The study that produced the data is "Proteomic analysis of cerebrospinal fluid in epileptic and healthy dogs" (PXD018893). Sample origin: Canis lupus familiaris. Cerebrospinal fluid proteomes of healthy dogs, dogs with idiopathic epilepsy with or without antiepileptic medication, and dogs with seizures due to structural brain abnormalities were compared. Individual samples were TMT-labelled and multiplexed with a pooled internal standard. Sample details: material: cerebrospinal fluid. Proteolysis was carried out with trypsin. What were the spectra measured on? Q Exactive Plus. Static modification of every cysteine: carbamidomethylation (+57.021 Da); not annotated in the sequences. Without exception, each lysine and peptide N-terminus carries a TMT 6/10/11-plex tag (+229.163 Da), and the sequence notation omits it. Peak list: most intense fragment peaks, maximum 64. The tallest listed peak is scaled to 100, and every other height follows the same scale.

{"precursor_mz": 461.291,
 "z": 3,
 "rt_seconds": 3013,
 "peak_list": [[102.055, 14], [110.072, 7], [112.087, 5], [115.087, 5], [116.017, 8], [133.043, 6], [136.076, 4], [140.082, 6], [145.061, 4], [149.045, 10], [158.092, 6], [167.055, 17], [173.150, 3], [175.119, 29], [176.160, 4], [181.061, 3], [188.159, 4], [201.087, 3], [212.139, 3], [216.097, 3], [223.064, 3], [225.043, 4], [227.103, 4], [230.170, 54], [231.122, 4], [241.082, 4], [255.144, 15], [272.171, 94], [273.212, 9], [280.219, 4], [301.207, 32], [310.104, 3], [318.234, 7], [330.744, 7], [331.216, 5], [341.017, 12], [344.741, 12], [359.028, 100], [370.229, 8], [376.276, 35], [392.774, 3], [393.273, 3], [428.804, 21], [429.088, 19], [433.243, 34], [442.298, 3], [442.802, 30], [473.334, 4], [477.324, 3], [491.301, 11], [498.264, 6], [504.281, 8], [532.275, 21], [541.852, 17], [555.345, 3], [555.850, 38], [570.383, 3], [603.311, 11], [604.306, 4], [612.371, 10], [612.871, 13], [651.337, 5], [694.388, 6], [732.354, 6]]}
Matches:
- TKPVPEPR (prob. 99%)
Chemical formula: C57[13C]8H110N14[15N]2O16
Share of listed intensity explained: 37%
Protein match: Fibulin-1 (FBLN1, A0A8C0S2L7)
Position in protein: 699-706
Species: Canis lupus
What each peak is:
- 175.119: y1 +R
- 272.171: y2 +P
- 498.264: y4 +PE
- 694.388: y6 +PV
- 331.216: b1 +T
- 344.741: b2++ +K
- 442.802: b4++ +PV
- 555.850: b6++ +PE
- 158.092: y1-NH3
- 255.144: y2-NH3
- 102.055: immonium E
- 112.087: immonium R-NH3
- 230.170: tag ion